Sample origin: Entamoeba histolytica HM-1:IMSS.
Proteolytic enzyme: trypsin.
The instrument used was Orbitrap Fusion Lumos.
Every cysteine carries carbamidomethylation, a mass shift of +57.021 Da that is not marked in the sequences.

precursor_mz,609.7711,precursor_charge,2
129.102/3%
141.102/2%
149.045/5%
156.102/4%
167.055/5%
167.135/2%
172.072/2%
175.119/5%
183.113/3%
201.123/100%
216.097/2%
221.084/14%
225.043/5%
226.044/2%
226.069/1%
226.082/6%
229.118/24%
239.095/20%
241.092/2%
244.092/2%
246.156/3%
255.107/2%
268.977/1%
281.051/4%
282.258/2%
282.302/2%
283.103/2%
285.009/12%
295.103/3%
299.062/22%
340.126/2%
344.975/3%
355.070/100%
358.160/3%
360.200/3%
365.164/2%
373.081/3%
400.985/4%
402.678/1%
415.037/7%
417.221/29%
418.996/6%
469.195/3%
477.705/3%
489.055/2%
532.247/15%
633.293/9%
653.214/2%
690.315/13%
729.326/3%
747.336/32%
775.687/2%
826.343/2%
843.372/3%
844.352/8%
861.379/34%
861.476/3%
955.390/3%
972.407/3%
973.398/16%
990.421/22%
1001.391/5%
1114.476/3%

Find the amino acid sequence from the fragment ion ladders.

The precursor has m/z 609.7711 and charge 2+, which gives a neutral mass of 1217.528 Da.

y ladder from the C-terminus, baseline water + proton = 19.018:
y1 175.119: +156.101 = R
y2 246.156: +71.037 = A
y3 360.200: +114.044 = N
y4 417.221: +57.021 = G
y5 532.247: +115.026 = D
y6 633.293: +101.046 = T
y7 690.315: +57.022 = G
y8 747.336: +57.021 = G
y9 861.379: +114.043 = N
y10 990.421: +129.042 = E
The gap from the last y ion to the whole peptide (MH+) is 228.11, which corresponds to perhaps D + L/I, or E + V (order unknown)

b-ion ladder, read starting at the N-terminus, from a single proton (1.007):
b2 229.118: +228.111 = perhaps D + L/I, or E + V, or M + P (order unknown)
b3 358.160: +129.042 = E

Result: [gap 228.111]ENGGTDGNAR, incomplete where a mass is shown.

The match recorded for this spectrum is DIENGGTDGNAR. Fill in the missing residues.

DI accounts for the 228.111 gap (calc. 228.111).
Calculated mass 1217.527 Da; observed 1217.528 Da.

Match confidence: 0.99
Ion assignments: {"172.072": "internal NG", "175.119": "y1", "201.123": "a2", "216.097": "internal GGT", "226.082": "internal EN-H2O", "229.118": "b2", "244.092": "internal EN", "246.156": "y2", "358.160": "b3", "360.200": "y3", "365.164": "y8-H2O 2+", "417.221": "y4", "532.247": "y5", "633.293": "y6", "690.315": "y7", "729.326": "y8-H2O", "747.336": "y8", "843.372": "y9-H2O", "844.352": "y9-NH3", "861.379": "y9", "972.407": "y10-H2O", "990.421": "y10"}